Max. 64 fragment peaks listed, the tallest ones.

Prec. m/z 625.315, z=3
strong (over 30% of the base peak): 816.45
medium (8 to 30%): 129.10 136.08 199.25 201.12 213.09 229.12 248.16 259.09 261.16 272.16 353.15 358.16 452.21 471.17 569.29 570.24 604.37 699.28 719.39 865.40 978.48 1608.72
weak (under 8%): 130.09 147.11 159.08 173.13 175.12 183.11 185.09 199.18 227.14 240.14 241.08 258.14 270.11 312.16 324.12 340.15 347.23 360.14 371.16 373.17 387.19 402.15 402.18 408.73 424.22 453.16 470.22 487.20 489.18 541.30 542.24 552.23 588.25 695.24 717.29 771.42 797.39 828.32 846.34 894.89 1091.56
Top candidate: ETEEVEEVLPDGTVVTK [confident, 99%]
PTMs: none | Molecular formula: C80H132N18O33 | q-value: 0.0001 | Measured neutral mass: 1872.923 Da | Order not fixed by the main ion series: E1-E3, V8-L9, G12-V14
Ions assigned: y1-H2O (129.10), y1-NH3 (130.09), y1 (147.11), b2-H2O (213.09), internal GTV-H2O (240.14), y2 (248.16), internal GTV (258.14), internal PDG (270.11), internal EEV-H2O (340.15), y3 (347.23), internal EEV (358.16), b3 (360.14), internal PDGT (371.16), internal DGTV (373.17), y8^2 (408.73), internal PDGTV (470.22), b4-H2O (471.17), internal EEVE (487.20), b4 (489.18), internal PDGTVV (569.29), b5-H2O (570.24), b5 (588.25), y6 (604.37), b6-H2O (699.28), b6 (717.29), y7 (719.39), y8 (816.45), b7-H2O (828.32), b7 (846.34)

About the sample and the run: organism=Schistosoma mansoni. Conditions of this sample: material: esophageal fragment; time: adult, 45 days after mouse infection. enzyme=trypsin.